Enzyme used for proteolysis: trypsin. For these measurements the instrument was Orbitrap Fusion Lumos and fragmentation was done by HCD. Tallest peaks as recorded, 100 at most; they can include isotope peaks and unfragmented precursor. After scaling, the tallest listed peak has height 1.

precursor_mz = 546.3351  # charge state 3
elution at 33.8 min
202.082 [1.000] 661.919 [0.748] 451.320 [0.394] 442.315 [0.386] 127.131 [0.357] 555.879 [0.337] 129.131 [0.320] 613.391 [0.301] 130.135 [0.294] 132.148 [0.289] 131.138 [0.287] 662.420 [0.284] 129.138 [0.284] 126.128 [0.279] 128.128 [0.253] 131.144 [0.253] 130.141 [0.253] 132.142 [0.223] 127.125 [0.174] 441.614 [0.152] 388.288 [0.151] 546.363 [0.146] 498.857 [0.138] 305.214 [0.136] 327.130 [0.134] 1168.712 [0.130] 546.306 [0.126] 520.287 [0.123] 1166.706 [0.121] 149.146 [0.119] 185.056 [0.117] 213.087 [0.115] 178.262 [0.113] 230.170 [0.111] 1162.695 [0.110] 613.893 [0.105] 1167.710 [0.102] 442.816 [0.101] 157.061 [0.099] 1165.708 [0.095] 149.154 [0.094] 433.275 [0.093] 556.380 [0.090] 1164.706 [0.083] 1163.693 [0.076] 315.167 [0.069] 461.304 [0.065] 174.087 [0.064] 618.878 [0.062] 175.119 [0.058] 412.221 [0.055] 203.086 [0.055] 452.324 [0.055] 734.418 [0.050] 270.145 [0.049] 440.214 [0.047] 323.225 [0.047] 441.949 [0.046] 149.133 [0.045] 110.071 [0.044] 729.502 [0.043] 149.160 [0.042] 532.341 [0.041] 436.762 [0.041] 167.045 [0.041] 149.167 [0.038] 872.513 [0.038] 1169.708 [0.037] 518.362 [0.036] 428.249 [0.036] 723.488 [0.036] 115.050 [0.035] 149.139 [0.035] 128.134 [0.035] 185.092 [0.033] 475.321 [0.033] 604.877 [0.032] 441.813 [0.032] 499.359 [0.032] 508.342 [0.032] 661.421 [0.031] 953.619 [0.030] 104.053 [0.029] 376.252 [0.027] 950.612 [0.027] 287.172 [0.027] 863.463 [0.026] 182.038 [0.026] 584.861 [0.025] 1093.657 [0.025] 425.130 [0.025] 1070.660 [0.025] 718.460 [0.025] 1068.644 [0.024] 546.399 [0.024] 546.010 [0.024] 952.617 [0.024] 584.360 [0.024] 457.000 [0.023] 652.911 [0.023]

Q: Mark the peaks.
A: 451.320: y1; 442.315: y2^2; 498.857: y3^2; 555.879: y4^2; 613.391: y5^2; 661.919: y6^2; 441.614: y6^3; 718.460: y7^2; 202.082: b2; 315.167: b3; 412.221: b4; 604.877: y5-17^2; 652.911: y6-18^2; 185.056: b2-17; 174.087: a2; 287.172: a3; 185.092: int PD-28; 213.087: int PD; 327.130: int PDN; 440.214: int NLPD; 872.513: int PDNLK(tmtpro); 305.214: tag ion; 126.128: reporter; 127.125: reporter; 127.131: reporter; 128.128: reporter; 128.134: reporter; 129.131: reporter; 129.138: reporter; 130.135: reporter; 130.141: reporter; 131.138: reporter; 131.144: reporter; 132.142: reporter; 132.148: reporter; 203.086: b2 isotope; 441.949: y6^3 isotope; 442.816: y2^2 isotope; 452.324: y1 isotope; 499.359: y3^2 isotope; 556.380: y4^2 isotope; 613.893: y5^2 isotope; 662.420: y6^2 isotope

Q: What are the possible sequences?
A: SNLPDNLK(tmtpro)K(tmtpro) - 0.99